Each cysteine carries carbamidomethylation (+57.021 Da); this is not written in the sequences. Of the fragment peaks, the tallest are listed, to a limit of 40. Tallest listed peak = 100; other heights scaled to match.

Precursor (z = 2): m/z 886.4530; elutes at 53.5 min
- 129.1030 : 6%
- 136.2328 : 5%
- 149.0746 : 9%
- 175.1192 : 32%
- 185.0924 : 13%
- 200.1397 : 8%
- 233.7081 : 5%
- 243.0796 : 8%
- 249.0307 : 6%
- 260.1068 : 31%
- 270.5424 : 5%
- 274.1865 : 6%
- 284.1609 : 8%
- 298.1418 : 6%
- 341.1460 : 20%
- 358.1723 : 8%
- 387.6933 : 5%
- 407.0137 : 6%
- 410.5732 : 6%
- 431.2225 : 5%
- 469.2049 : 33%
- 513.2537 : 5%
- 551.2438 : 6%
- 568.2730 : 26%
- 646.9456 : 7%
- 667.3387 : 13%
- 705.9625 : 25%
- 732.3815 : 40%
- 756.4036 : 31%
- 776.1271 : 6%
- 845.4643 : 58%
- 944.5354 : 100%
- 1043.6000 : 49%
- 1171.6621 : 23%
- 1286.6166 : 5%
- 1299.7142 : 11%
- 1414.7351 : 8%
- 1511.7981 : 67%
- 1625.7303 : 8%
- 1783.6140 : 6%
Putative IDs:
1) MQPDQQVVINCAIVR with an M+1 precursor - 0.90
Theoretical neutral mass: 1769.8917 Da
Bonds covered: 10 of 14
Source protein: Vasodilator-stimulated phosphoprotein (VASP, P50552)
Protein's organism: Homo sapiens
Residues the ladder does not order: M1-Q2, N10-I13
Peak labels: 175.12 -> y1; 243.08 -> b2-17; 260.11 -> b2; 274.19 -> y2; 341.15 -> internal QPD; 469.20 -> internal QPDQ; 568.27 -> internal PDQQV; 667.34 -> internal PDQQVV; 732.38 -> y6; 756.40 -> y13^2+; 845.46 -> y7; 944.54 -> y8; 1043.60 -> y9; 1171.66 -> y10; 1299.71 -> y11; 1414.74 -> y12; 1511.80 -> y13

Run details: Species of origin: Homo sapiens. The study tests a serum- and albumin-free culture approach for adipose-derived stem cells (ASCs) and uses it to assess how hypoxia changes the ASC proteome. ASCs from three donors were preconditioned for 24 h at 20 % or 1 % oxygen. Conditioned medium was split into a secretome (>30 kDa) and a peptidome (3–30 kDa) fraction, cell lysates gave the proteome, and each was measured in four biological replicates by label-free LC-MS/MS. Conditioned medium fractionated with 30 kDa and 3 kDa spin filters; cell lysate short SDS-PAGE and in-gel digestion; nanoUPLC C18 reversed phase coupled to a Q Exactive Plus, positive mode, top-12 HCD, label-free. Sample conditions: strain: primary adipose-derived stem cells; medium: StemPro E8 serum- and albumin-free medium; time: 24 h preconditioning; method: nanoUPLC C18 reversed phase, Q Exactive Plus, positive mode, label-free. Proteolysis was carried out with trypsin. For these spectra the fragmentation method was HCD.